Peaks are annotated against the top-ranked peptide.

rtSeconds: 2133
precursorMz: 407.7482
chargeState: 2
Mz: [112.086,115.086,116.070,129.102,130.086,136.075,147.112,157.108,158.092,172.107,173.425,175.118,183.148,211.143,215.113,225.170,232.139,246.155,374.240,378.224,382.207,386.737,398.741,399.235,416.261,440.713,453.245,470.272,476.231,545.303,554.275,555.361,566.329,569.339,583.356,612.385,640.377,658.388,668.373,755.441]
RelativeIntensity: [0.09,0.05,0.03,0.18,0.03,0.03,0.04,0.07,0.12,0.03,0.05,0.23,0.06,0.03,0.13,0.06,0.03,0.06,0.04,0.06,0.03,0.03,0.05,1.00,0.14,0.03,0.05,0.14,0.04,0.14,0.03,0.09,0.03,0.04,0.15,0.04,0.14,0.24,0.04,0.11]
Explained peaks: y1 (175.118), y2 (232.139), y4 (416.261), y5 (545.303), y6 (658.388), b3 (399.235), b4 (470.272), b5 (583.356), b6 (640.377), y1-H2O (157.108), y1-NH3 (158.092), y2-NH3 (215.113), b3-NH3 (382.207), b4-NH3 (453.245), b5-NH3 (566.329), a5 (555.361), a6 (612.385), p-H2O 2+ (398.741), immonium R-NH3 (112.086)
Matches:
* RLEAIGR - strong
* RIEAIGR - very weak
The I/L forms fit the peaks equally well.
Bonds covered: 6 of 6
Order not shown by the fragments: none

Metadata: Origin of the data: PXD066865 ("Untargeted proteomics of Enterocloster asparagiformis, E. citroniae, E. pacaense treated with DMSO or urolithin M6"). Sample details: material: cell lysate; treatment: vehicle (DMSO); time: 4 h. Digestion was done with trypsin. The peptides were measured on Orbitrap Fusion.